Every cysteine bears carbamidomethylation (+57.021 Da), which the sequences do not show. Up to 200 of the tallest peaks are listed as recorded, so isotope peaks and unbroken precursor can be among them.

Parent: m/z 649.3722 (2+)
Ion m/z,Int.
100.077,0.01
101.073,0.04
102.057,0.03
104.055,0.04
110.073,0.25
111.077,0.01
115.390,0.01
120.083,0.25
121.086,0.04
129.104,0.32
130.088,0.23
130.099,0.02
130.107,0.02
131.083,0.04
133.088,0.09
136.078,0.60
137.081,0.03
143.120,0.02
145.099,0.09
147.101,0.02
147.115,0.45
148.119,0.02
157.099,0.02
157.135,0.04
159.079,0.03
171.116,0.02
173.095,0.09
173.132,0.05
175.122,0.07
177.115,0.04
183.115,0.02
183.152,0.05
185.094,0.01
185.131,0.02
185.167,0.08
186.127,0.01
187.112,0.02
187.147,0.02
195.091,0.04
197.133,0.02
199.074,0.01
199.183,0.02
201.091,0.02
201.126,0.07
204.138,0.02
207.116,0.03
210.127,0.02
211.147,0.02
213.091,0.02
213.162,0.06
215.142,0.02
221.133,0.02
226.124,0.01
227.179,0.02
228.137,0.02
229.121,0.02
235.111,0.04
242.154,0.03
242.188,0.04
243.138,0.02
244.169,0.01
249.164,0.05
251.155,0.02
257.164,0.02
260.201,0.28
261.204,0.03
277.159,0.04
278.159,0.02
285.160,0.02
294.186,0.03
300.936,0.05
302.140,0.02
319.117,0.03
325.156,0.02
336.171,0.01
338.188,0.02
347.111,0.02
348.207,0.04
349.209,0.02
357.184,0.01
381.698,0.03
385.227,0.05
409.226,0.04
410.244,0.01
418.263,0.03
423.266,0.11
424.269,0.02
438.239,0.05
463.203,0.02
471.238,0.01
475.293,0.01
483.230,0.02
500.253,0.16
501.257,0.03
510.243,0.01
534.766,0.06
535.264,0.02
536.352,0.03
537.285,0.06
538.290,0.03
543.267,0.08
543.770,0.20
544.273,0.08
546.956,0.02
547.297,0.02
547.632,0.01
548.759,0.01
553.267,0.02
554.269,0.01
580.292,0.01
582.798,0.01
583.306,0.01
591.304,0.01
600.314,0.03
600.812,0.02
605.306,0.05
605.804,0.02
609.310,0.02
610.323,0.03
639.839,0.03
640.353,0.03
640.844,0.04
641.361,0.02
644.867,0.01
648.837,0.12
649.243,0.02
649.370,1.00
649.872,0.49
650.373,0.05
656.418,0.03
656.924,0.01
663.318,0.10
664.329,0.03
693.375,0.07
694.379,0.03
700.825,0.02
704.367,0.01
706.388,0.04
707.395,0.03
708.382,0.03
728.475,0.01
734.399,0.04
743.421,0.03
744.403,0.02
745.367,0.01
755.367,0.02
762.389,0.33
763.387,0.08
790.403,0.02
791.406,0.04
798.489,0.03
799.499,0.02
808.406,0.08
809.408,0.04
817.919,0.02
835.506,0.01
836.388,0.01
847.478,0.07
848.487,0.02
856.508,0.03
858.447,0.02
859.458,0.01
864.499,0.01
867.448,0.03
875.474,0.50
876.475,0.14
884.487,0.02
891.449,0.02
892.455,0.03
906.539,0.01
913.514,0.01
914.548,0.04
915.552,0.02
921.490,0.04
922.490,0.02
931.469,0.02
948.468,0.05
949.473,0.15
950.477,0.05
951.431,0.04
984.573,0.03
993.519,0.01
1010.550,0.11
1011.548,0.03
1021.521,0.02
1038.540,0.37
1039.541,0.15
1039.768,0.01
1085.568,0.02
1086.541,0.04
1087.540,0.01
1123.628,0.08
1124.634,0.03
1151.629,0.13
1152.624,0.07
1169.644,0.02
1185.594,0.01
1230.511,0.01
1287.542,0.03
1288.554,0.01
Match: RIDDYVLYLK [50%]; RIDDYVIYLK [50%]
I/L variants: identical fragment masses.
Observed mass: 1296.730 Da
Peak identities, assuming the first: 649.370 -> parent(2+) | 136.078 -> imm(Y) | 875.474 -> b7 | 649.872 -> parent(2+)+i | 147.115 -> y1 | 1038.540 -> b8 | 762.389 -> b6 | 129.104 -> y1-H2O | 260.201 -> y2 | 130.088 -> y1-NH3 | 500.253 -> b4 | 1039.541 -> b8+i | 876.475 -> b7+i | 1151.629 -> b9 | 423.266 -> y3 | 1010.550 -> a8 | 663.318 -> b5 | 1123.628 -> y9-H2O | 185.167 -> internal VL-CO | 763.387 -> b6+i | 847.478 -> a7 | 201.126 -> internal ID-CO | 1152.624 -> b9+i | 213.162 -> internal VL | 650.373 -> parent(2+)+2i | 385.227 -> b3 | 438.239 -> b7(2+) | 249.164 -> internal LY-CO | 277.159 -> internal LY | 242.188 -> y2-H2O | 137.081 -> imm(Y)+i | 1124.634 -> y9-H2O+i | 798.489 -> y6 | 536.352 -> y4 | 1011.548 -> a8+i | 261.204 -> y2+i | 501.257 -> b4+i | 381.698 -> b6(2+) | 858.447 -> b7-NH3 | 799.499 -> y6+i | 483.230 -> b4-NH3 | 1021.521 -> b8-NH3 | 229.121 -> internal ID | 148.119 -> y1+i | 130.107 -> y1-H2O+i | 424.269 -> y3+i | 848.487 -> a7+i | 278.159 -> internal LY+i | 745.367 -> b6-NH3 | 913.514 -> y7 | 859.458 -> b7-NH3+i

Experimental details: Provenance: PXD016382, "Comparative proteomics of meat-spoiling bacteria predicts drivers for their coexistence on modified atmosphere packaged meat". Experimental condition: material: bacterial cells; medium: meat simulation medium; time: exponential growth phase. Protein digestion was performed with trypsin. Data were collected with HCD fragmentation on Q Exactive HF-X.